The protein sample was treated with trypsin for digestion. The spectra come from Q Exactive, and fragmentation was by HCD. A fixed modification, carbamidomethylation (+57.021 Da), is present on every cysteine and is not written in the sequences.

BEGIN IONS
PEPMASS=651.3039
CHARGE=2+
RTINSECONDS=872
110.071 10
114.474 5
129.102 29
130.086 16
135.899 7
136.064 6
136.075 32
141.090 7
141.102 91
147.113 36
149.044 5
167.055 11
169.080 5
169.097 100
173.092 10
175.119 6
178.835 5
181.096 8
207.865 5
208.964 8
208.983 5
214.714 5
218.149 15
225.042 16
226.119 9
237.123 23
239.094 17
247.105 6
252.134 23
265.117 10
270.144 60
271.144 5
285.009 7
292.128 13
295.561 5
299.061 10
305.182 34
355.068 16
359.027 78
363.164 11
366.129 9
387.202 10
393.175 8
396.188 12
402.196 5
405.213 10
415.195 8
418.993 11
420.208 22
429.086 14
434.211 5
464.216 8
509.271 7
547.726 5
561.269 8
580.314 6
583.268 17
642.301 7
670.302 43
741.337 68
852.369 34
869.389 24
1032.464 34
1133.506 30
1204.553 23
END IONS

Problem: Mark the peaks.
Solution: 147.113 y1, 218.149 y2, 305.182 y3, 420.208 y4, 583.268 y5, 670.302 y6, 741.337 y7, 869.389 y8, 1032.464 y9, 1133.506 y10, 1204.553 y11, 169.097 b2, 270.144 b3, 561.269 b5, 129.102 y1-18, 130.086 y1-17, 402.196 y4-18, 852.369 y8-17, 252.134 b3-18, 415.195 b4-18, 141.102 a2, 642.301 precursor-18^2, 173.092 internal-AT, 237.123 internal-TY-28, 247.105 internal-TY-18, 265.117 internal-TY, 292.128 internal-YQ, 363.164 internal-YQA, 366.129 internal-SYD, 393.175 internal-TYQ, 464.216 internal-ATYQ, 136.075 Y immonium

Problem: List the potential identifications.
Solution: PATYQASYDSAK
Estimated probability: 0.99

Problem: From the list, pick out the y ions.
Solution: y1, y2, y3, y4, y5, y6, y7, y8, y9, y10 and y11.